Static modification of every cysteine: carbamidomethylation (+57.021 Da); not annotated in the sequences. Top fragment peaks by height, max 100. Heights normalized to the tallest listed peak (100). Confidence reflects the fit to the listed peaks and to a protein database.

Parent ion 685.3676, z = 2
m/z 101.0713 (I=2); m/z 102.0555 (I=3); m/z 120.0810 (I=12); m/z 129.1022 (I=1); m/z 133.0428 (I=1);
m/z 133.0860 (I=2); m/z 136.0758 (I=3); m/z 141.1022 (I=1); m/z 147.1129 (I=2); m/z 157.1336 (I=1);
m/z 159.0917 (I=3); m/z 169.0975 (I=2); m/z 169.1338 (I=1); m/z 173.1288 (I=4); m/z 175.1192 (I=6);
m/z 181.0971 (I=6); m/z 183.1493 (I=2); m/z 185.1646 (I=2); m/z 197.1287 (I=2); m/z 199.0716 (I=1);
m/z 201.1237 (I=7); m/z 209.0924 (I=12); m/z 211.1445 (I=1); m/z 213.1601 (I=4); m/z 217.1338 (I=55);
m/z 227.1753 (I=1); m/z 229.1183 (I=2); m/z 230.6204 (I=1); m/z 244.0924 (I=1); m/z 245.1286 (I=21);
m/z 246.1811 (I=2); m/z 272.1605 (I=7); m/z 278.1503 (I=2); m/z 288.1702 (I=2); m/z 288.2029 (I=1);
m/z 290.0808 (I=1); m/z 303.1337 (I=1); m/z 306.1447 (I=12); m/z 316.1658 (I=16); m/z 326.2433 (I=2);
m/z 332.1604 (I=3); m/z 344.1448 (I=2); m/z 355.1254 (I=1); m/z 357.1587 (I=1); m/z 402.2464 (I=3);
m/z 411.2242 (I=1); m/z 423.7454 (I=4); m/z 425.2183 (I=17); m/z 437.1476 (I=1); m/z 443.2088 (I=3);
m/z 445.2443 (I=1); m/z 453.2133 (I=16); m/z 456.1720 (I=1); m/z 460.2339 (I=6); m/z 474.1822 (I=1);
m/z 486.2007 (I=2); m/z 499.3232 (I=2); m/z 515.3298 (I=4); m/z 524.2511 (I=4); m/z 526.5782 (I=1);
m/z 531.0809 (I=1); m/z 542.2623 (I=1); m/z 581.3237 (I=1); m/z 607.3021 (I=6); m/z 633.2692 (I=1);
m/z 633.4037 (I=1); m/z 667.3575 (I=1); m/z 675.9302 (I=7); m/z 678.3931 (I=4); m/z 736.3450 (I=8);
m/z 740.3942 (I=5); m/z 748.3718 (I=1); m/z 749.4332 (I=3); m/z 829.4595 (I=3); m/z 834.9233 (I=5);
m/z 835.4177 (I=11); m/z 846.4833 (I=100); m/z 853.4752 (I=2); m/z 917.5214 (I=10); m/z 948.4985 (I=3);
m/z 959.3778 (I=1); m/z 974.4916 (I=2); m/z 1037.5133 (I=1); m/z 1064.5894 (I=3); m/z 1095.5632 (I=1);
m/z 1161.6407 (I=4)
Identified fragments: 175.1192 -> y1 +R | 288.2029 -> y2 +L | 402.2464 -> y3 +N | 515.3298 -> y4 +L | 678.3931 -> y5 +Y | 749.4332 -> y6 +A | 846.4833 -> y7 +P | 423.7454 -> y7^2 | 917.5214 -> y8 +A | 1064.5894 -> y9 +F | 1161.6407 -> y10 +P | 581.3237 -> y10^2 | 209.0924 -> b2 +(pyro)-QP | 306.1447 -> b3 +P | 453.2133 -> b4 +F | 524.2511 -> b5 +A | 829.4595 -> y7-NH3 | 181.0971 -> a2 | 278.1503 -> a3 | 425.2183 -> a4 | 141.1022 -> int(AP-CO) | 169.0975 -> int(AP) | 217.1338 -> int(PF-CO) | 245.1286 -> int(PF) | 316.1658 -> int(PFA) | 332.1604 -> int(PAY) | 445.2443 -> int(PAYL) | 101.0713 -> Imm-Q | 120.0810 -> Imm-F | 136.0758 -> Imm-Y
Interpretation: (pyro)-QPPFAPAYLNLR
Confidence: firm
Monoisotopic mass: 1368.7190 Da; Precursor error: +1.2 ppm; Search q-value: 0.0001; Taxon: Synechocystis sp.

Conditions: Species of origin: Synechocystis sp. PCC 6803 substr. GT-I. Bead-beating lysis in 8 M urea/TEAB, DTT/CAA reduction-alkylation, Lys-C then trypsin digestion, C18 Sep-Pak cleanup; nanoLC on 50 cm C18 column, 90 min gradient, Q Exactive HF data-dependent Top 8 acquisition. Sample conditions: strain: PCC 6803 substrain GT-I; material: cells; medium: BG-11; setting: turbidostat photobioreactor, artificial day-night light regime, 7% CO2. Protein digestion was performed with trypsin. Setup: Q Exactive HF, HCD.